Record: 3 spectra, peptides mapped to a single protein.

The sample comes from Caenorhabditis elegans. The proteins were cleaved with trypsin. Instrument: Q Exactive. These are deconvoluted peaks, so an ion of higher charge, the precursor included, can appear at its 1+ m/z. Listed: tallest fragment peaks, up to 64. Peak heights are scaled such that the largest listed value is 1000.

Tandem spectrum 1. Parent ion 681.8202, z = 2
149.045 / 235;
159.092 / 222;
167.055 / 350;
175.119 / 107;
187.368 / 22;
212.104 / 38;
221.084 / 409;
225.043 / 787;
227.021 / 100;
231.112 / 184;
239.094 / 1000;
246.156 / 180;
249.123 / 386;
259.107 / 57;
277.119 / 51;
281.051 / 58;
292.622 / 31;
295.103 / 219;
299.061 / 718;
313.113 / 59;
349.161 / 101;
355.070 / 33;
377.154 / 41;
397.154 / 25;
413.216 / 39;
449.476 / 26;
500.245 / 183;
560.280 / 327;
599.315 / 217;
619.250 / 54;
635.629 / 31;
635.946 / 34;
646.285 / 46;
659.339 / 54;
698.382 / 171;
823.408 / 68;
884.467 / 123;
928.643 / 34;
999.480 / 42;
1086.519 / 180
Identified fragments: 413.216 = y3; 500.245 = y4; 599.315 = y5; 698.382 = y6; 884.467 = y7; 999.480 = y8; 1086.519 = y9; 277.119 = b2; 259.107 = b2-18; 249.123 = a2; 159.092 = immonium W
Peptide matches:
1. EFSDWVVSHEK (0.99)

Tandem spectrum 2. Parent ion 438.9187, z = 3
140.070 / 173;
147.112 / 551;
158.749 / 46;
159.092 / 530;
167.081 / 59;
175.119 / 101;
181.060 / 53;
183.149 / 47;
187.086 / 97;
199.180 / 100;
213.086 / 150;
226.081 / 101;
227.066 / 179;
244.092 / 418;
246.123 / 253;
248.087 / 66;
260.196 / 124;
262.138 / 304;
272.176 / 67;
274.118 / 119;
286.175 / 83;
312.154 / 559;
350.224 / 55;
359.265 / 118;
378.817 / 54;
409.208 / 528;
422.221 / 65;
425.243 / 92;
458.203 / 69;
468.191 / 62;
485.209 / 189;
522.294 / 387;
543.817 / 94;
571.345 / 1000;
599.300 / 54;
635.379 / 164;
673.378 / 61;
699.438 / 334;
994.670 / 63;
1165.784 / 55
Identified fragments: 147.112 = y1; 260.196 = y2; 359.265 = y3; 571.345 = y5; 286.175 = y5(2+); 699.438 = y6; 350.224 = y6(2+); 213.086 = b2-17; 485.209 = b4-18; 246.123 = internal SW-28; 274.118 = internal SW; 312.154 = internal PDV; 159.092 = immonium W
Peptide matches:
1. QTSWIKPDVLK (0.99)

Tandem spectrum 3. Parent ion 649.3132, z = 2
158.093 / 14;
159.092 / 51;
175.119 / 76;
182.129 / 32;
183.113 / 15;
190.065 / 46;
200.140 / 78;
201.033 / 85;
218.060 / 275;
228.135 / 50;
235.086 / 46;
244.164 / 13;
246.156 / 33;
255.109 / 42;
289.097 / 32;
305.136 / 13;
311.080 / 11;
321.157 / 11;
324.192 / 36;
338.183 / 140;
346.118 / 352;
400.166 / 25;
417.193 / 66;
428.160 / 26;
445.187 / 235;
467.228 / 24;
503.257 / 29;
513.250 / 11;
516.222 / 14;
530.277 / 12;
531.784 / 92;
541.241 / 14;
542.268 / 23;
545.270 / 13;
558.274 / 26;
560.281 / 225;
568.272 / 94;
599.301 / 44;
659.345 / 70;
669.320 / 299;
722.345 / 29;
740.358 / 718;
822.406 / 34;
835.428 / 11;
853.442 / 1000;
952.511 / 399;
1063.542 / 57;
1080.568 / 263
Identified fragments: 175.119 = y1; 338.183 = y2; 467.228 = y3; 568.272 = y4; 669.320 = y5; 740.358 = y6; 853.442 = y7; 952.511 = y8; 1080.568 = y9; 218.060 = b2; 346.118 = b3; 445.187 = b4; 558.274 = b5; 158.093 = y1-17; 321.157 = y2-17; 722.345 = y6-18; 835.428 = y7-18; 1063.542 = y9-17; 531.784 = y9-18(2+); 428.160 = b4-17; 541.241 = b5-17; 190.065 = a2; 417.193 = a4; 530.277 = a5; 200.140 = internal QV-28; 228.135 = internal QV; 289.097 = internal C(+57.02)Q
Peptide matches:
1. GC(+57.02)QVIATTEYR (0.99)

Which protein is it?
WW domain-containing protein ZK1098.1 (prp-40, P34600).

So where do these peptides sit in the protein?
QTSWIKPDVLK (103-113), GCQVIATTEYR (522-532), EFSDWVVSHEK (533-543).

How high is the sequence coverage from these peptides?
The coverage comes to 33 of 724 residues, or 5%.